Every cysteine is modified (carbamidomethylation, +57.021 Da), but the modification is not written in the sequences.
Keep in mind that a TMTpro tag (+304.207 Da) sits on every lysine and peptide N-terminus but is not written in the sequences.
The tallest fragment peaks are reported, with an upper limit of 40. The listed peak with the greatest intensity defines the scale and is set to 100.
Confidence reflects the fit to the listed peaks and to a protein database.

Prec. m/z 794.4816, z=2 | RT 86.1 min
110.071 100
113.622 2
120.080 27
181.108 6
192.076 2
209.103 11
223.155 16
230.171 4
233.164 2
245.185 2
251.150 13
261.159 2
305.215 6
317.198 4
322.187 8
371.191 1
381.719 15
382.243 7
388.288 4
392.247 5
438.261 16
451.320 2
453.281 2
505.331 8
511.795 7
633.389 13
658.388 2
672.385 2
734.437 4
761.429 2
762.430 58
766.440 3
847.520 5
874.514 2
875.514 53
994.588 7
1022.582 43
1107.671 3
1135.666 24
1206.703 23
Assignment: SLQELFLAHIL
Probability correct: 90%
Elemental formula: C69[13C]7H123N15[15N]2O19; Monoisotopic mass: 1586.9357 Da; Precursor error: +8.2 ppm; Intensity explained: 88%; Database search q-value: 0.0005; From protein: Poly [ADP-ribose] polymerase 1 (PARP1, P09874); Location: 468-478; Organism: Homo sapiens; Neutral mass: 1586.949 Da; Peptide ends: one end was not made by the enzyme
Peaks accounted for: {"110.071": "imm(H)", "120.080": "imm(F)", "181.108": "internal AH-CO", "209.103": "internal AH", "223.155": "internal HI-CO", "233.164": "internal LF-CO", "245.185": "y2", "251.150": "internal HI", "261.159": "internal LF", "305.215": "whole tag", "322.187": "internal LAH", "371.191": "internal LQE", "382.243": "y3", "392.247": "b1", "453.281": "y4", "505.331": "b2", "633.389": "b3", "672.385": "b9^2", "734.437": "a4", "762.430": "b4", "847.520": "a5", "875.514": "b5", "994.588": "a6", "1022.582": "b6", "1107.671": "a7", "1135.666": "b7", "1206.703": "b8"}

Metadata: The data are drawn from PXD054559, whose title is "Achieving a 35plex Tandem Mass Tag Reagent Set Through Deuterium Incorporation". The sample was sourced from Homo sapiens. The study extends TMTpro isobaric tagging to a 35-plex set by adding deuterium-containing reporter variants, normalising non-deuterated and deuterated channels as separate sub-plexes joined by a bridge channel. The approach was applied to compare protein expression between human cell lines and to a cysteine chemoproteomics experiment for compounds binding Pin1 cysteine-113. Sample details: material: cells. Proteins were cut into peptides with trypsin. Note that fragmentation was by HCD.